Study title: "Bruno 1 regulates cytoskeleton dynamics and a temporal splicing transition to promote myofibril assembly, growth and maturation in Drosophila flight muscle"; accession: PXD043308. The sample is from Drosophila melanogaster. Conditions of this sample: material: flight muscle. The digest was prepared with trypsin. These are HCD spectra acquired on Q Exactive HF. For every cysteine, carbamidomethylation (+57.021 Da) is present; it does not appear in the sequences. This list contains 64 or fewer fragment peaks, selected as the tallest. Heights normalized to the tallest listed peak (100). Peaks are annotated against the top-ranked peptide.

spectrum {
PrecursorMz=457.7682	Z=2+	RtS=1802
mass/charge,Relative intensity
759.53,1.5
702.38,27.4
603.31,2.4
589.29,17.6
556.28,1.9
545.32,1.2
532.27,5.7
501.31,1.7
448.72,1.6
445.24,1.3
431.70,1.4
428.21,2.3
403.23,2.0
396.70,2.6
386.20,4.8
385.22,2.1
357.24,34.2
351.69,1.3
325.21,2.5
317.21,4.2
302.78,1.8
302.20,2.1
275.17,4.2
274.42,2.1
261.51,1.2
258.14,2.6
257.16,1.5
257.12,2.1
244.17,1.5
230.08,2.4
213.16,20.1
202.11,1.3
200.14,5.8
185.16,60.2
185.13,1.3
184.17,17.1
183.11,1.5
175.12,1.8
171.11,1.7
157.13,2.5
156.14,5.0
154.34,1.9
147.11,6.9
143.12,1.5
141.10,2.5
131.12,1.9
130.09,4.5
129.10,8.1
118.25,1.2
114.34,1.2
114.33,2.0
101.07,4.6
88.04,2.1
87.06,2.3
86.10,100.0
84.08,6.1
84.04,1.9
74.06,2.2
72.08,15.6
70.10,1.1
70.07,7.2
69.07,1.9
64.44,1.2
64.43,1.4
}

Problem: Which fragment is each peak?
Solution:
72.08,imm(V)
84.04,imm(E-H2O)
84.08,imm(K-NH3)
86.10,imm(L/I)
101.07,imm(Q)
129.10,y1-H2O
130.09,y1-NH3
143.12,int(LG-CO)
147.11,y1
171.11,int(LG)
185.16,a2
213.16,b2
257.12,int(QQ)
257.16,y2-H2O
258.14,y2-NH3
275.17,y2
351.69,y6^2
385.22,y3-H2O
386.20,y3-NH3
403.23,y3
428.21,int(LGEQ)
532.27,y4
589.29,y5
702.38,y6

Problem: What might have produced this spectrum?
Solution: IVLGEQQK - 0.99

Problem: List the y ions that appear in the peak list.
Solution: y1, y2, y3, y4, y5 and y6.

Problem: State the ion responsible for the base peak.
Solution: The ion imm(L/I) accounts for m/z 86.10: the immonium ion of leucine or isoleucine.

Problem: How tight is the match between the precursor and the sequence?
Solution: Compared with the calculated m/z (457.7689), the error amounts to -1.6 ppm.

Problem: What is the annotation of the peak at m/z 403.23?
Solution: You are looking at y3 at m/z 403.23, which corresponds to the last 3 residues (QQK), charge 1+.